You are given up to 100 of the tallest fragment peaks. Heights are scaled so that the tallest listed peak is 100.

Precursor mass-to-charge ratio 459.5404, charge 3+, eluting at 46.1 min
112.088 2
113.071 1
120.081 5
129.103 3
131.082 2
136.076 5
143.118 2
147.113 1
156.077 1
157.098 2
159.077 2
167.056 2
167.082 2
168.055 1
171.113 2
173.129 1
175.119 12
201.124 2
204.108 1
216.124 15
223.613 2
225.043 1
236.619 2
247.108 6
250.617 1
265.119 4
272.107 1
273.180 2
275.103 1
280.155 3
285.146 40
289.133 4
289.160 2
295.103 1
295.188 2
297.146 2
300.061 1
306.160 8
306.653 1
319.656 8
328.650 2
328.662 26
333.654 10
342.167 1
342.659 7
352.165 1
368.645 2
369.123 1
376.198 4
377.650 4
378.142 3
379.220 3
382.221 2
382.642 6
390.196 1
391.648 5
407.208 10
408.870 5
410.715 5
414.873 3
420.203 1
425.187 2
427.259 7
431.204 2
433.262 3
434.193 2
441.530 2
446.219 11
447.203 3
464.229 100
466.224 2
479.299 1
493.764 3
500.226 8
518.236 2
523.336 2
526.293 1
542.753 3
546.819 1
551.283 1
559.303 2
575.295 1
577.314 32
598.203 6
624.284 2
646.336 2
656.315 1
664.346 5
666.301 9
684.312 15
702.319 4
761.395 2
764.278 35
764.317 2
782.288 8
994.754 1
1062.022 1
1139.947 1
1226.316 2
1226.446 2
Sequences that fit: {"EYRS[Phospho]PSLGTMR": "99%"}
Modifications: phosphorylation on S4
Elemental formula: C54H90N17O21PS
Mass error: +2.8 ppm
Share of listed intensity explained: 47%
Bond coverage: 9 of 10
Neutral mass: 1375.599 Da
Labelled peaks: 175.12 [y1 +R], 306.16 [y2 +M], 407.21 [y3 +T], 204.11 [y3 2+], 464.23 [y4 +G], 577.31 [y5 +L], 289.16 [y5 2+], 664.35 [y6 +S], 761.40 [y7 +P], 542.75 [y9 2+ +RS[Phospho]], 624.28 [y10 2+ +Y], 289.13 [y2-NH3], 446.22 [y4-H2O], 447.20 [y4-NH3], 223.61 [y4-H2O 2+], 559.30 [y5-H2O], 280.16 [y5-H2O 2+], 646.34 [y6-H2O], 493.76 [y9-H3PO4 2+], 575.30 [y10-H3PO4 2+], 275.10 [b2-H2O], 431.20 [b3-H2O], 518.24 [b4-H3PO4], 598.20 [b4-H2O], 702.32 [b6-H3PO4], 782.29 [b6-H2O], 391.65 [b6-H2O 2+], 265.12 [a2], 131.08 [internal GT-CO], 143.12 [internal LG-CO], 159.08 [internal GT], 171.11 [internal LG], 173.13 [internal SL-CO], 201.12 [internal SL], 112.09 [immonium R-NH3], 136.08 [immonium Y]

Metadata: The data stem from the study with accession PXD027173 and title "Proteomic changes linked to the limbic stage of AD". Sample organism: Homo sapiens. Sample details: material: brain tissue, entorhinal cortex; clinical group: Alzheimer's disease (Braak stage III-IV); extract: Fe(III)-IMAC phosphopeptide enrichment. For digestion, trypsin was used. Note that the data were acquired on Q Exactive HF with HCD fragmentation.